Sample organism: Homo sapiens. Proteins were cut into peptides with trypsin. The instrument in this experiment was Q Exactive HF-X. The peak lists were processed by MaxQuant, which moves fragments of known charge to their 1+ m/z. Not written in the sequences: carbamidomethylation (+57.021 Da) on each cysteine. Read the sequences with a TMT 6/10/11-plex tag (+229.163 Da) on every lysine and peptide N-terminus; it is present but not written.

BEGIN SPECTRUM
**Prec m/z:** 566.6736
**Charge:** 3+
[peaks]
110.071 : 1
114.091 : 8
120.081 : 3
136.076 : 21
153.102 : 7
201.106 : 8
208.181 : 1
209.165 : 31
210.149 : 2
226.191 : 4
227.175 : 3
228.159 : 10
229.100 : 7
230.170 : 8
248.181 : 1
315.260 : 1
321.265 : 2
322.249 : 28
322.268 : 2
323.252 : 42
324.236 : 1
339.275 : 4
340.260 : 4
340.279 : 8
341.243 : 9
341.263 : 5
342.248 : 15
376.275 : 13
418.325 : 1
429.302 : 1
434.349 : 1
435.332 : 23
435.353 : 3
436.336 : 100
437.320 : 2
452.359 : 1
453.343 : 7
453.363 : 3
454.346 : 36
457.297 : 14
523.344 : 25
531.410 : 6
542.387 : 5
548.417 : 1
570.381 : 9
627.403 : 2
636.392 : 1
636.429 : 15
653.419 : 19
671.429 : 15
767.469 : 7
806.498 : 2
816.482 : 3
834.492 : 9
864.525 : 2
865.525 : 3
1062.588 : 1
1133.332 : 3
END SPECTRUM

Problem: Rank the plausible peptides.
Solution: LNITYPMLFK
Certainty: almost certain

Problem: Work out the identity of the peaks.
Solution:
* 120.081 = immonium F
* 136.076 = immonium Y
* 230.170 = tag ion
* 315.260 = a1
* 376.275 = y1
* 429.302 = a2
* 457.297 = b2
* 523.344 = y2
* 542.387 = a3
* 570.381 = b3
* 636.429 = y3
* 653.419 = b4-H2O
* 671.429 = b4
* 767.469 = y4
* 806.498 = a5
* 816.482 = b5-H2O
* 834.492 = b5
* 864.525 = y5
* 1062.588 = b7

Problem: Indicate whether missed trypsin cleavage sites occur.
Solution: No site was missed.

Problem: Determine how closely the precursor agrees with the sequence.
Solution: The m/z calculates to 566.6737, so the error is -0.1 ppm.

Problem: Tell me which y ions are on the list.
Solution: y1, y2, y3, y4 and y5.

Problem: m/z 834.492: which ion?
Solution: The peak at m/z 834.492 is b5: the first 5 residues (LNITY), charge 1+.